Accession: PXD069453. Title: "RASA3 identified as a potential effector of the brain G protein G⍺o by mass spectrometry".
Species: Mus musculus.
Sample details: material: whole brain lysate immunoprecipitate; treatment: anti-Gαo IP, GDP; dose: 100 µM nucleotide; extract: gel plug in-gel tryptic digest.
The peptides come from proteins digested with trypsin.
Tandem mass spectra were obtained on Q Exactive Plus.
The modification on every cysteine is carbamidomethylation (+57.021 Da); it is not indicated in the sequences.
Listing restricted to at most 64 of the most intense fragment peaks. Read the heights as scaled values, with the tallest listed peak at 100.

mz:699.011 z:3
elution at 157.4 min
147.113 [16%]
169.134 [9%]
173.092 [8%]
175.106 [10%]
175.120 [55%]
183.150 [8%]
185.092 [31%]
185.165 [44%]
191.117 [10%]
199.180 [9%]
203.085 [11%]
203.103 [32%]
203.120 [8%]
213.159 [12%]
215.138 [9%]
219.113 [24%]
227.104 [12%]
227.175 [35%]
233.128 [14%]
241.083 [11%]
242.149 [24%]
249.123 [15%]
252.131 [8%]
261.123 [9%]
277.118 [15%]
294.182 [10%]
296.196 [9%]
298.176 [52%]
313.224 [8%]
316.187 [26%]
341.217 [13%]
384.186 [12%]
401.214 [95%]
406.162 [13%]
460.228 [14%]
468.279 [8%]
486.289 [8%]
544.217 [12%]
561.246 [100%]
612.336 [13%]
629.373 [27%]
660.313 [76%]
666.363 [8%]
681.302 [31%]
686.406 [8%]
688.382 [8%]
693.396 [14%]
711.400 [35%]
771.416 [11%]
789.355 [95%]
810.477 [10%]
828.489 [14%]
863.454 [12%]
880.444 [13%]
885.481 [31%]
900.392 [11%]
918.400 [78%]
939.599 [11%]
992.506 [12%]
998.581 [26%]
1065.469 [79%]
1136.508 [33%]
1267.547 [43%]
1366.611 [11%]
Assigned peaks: a(2) = 175.106; y(1) = 175.120; b(2)-H2O = 185.092; internal LV-CO = 185.165; internal AF-CO = 191.117; internal MA = 203.085; b(2) = 203.103; internal LV = 213.159; internal TL = 215.138; internal AF = 219.113; internal PE = 227.104; internal FE-CO = 249.123; internal FE = 277.118; b(3)-H2O = 298.176; b(3) = 316.187; internal LVAG = 341.217; y(3)-NH3 = 384.186; y(3) = 401.214; internal FEE = 406.162; b(5)-H2O = 468.279; b(5) = 486.289; y(4)-NH3 = 544.217; y(4) = 561.246; b(7)-H2O = 612.336; y(5) = 660.313; b(8)-H2O = 711.400; y(6) = 789.355; b(9)-H2O = 810.477; b(9) = 828.489; y(7)-H2O = 900.392; y(7) = 918.400; y(8) = 1065.469; y(9) = 1136.508; y(10) = 1267.547; y(11) = 1366.611
Peptide: TTLVAGSVVMAFEEVCPER, probability 99%
Mods: only the fixed ones; Monoisotopic mass: 2094.0126 Da; Explained intensity: 73%; Protein: AP-3 complex subunit beta-2 (Ap3b2, Q9JME5); Position in protein: 195-213; Precursor neutral mass: 2094.011 Da